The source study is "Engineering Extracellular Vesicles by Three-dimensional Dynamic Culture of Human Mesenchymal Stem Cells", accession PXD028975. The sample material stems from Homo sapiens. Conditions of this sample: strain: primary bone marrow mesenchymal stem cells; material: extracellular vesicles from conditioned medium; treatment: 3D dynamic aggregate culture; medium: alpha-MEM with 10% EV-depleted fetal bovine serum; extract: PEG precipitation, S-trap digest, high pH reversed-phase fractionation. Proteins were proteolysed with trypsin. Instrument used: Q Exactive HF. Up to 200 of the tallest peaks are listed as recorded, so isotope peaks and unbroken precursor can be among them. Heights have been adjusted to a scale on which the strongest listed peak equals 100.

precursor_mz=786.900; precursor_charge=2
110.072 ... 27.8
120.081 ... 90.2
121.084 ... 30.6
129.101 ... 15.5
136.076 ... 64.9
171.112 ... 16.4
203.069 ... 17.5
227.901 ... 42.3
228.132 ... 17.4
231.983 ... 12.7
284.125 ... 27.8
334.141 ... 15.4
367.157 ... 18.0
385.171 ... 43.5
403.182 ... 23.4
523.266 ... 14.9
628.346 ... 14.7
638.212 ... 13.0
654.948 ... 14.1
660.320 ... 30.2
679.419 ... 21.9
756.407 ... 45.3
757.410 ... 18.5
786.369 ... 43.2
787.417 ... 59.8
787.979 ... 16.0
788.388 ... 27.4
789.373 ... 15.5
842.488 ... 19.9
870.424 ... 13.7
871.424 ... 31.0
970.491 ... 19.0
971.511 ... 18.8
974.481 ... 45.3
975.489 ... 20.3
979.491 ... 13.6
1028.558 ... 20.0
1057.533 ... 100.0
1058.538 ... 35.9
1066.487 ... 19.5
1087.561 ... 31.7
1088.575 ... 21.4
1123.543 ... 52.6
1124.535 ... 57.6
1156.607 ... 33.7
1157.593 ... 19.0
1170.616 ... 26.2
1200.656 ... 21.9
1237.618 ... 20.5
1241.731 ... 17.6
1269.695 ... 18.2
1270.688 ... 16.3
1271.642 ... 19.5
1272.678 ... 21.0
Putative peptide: DSVTISVDGVVYYR - confident
Calculated monoisotopic mass: 1571.7831 Da
Source protein: Stomatin (STOM, P27105)
Protein's organism: Homo sapiens
Residues the ladder does not order: D1-S2, G9-R14
Labelled peaks:
| m/z | ion |
|---|---|
| 136.076 | imm Y |
| 203.069 | b2 |
| 284.125 | b3-H2O |
| 385.171 | b4-H2O |
| 403.182 | b4 |
| 756.407 | y6 |
| 757.410 | y6 M+1 |
| 871.424 | y7 |
| 970.491 | y8 |
| 1057.533 | y9 |
| 1058.538 | y9 M+1 |
| 1170.616 | y10 |
| 1271.642 | y11 |